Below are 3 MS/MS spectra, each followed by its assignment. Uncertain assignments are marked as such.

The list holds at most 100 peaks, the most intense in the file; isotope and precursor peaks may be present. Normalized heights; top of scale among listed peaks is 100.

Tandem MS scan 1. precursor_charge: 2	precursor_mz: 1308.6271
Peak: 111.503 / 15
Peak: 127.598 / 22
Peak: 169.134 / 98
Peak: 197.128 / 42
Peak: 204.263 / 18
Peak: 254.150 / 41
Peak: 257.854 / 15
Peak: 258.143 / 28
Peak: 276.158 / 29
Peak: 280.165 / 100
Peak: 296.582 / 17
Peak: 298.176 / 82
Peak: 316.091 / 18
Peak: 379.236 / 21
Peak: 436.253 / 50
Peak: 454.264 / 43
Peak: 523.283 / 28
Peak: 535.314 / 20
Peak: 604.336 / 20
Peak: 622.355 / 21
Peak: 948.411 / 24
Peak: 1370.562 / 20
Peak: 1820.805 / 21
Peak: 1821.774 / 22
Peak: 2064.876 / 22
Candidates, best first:
* GVPVTVGSVFTADQFYNDDSQIEK	90%
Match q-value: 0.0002
Protein match: Purine nucleoside phosphorylase DeoD-type (deoD, O34925)
Observed mass: 2615.240 Da
Labelled peaks:
b3: 254.150
y2-H2O: 258.143
y2: 276.158
int(PVT-H2O): 280.165
int(PVT): 298.176
b5-H2O: 436.253
b5: 454.264
b6-H2O: 535.314
y5: 604.336
y8: 948.411
y15: 1820.805

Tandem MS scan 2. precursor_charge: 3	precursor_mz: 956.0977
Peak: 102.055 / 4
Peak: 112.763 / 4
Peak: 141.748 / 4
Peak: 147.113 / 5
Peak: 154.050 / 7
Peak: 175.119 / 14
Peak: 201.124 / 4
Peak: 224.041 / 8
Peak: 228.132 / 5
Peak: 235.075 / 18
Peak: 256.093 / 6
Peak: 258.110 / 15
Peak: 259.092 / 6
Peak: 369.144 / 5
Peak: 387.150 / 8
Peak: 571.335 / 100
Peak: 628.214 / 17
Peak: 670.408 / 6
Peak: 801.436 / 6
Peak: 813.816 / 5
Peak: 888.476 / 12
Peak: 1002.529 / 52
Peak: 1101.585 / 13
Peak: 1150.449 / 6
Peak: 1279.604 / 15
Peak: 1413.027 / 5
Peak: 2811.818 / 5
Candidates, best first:
* EGSENEFEEVQEEQTVNSMVPIWR	90%
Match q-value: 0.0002
Protein match: Chaperone protein HtpG (htpG, P46208)
Observed mass: 2865.271 Da
Labelled peaks:
a1: 102.055
y1: 175.119
int(TV): 201.124
int(VQ): 228.132
b3-H2O: 256.093
int(QE): 258.110
int(EE): 259.092
int(QEE): 387.150
y4: 571.335
b6-H2O: 628.214
y5: 670.408
y6: 801.436
y7: 888.476
y8: 1002.529
y9: 1101.585
b10: 1150.449

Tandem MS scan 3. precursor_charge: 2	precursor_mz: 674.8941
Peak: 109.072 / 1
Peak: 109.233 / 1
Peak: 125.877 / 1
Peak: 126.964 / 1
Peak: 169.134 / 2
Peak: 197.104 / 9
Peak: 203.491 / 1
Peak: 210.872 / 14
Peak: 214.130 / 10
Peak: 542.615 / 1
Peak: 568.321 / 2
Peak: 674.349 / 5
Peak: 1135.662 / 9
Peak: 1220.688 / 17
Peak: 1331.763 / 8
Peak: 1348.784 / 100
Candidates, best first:
* GRPVTGPGNRPLK	60%
Observed mass: 1347.774 Da
Labelled peaks:
b2-NH3: 197.104
b2: 214.130
b6: 568.321
y11: 1135.662
parent: 1348.784

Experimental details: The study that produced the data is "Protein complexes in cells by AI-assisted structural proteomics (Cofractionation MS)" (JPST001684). Biological source: Bacillus subtilis subsp. subtilis str. 168. Digestion of the proteins employed trypsin. The instrument used was Q Exactive.